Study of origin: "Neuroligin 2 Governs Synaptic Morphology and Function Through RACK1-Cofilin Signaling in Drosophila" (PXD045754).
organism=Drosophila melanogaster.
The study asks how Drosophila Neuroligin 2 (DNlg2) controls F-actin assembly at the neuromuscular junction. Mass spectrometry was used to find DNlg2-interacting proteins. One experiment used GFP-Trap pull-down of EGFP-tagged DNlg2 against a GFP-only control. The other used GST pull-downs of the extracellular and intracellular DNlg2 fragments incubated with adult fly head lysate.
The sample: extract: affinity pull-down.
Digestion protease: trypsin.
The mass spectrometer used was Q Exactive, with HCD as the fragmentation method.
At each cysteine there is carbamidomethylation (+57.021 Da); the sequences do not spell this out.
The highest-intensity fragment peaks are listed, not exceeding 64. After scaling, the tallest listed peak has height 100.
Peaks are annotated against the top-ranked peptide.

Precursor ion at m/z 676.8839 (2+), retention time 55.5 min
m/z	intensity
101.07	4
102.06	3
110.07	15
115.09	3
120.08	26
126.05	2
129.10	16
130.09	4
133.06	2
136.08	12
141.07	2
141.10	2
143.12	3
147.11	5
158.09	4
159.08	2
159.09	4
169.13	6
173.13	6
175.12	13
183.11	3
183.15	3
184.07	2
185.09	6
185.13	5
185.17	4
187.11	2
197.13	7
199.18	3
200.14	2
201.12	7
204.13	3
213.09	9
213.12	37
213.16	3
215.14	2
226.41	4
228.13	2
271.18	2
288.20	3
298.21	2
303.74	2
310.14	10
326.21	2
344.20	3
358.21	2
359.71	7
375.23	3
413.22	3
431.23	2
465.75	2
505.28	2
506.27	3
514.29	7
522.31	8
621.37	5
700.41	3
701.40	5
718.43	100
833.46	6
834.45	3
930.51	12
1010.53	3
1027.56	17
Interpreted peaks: 120.08 -> immonium F | 158.09 -> y(1)-NH3 | 169.13 -> int PV-CO | 173.13 -> int SL-CO | 175.12 -> y(1) | 183.11 -> int SL-H2O | 185.09 -> int PD-CO | 185.13 -> a(2) | 185.17 -> int VL-CO | 197.13 -> int PV | 201.12 -> int SL | 213.09 -> int PD | 213.12 -> b(2) | 213.16 -> int VL | 271.18 -> y(2)-NH3 | 288.20 -> y(2) | 298.21 -> a(3) | 310.14 -> int PPD | 326.21 -> b(3) | 344.20 -> int PVF | 358.21 -> y(3)-NH3 | 359.71 -> y(6) 2+ | 375.23 -> y(3) | 465.75 -> y(8) 2+ | 505.28 -> y(4)-NH3 | 514.29 -> y(9) 2+ | 522.31 -> y(4) | 621.37 -> y(5) | 700.41 -> y(6)-H2O | 701.40 -> y(6)-NH3 | 718.43 -> y(6) | 833.46 -> y(7) | 930.51 -> y(8) | 1010.53 -> y(9)-NH3 | 1027.56 -> y(9)
Top candidate: (+42.01)-AVLPPDPVFSLR
Estimated probability: 99%
Chemical formula: C64H101N15O17
Source protein: IP10750p (betaG, Q1WWB7)
Species: Drosophila melanogaster
Neutral mass: 1351.753 Da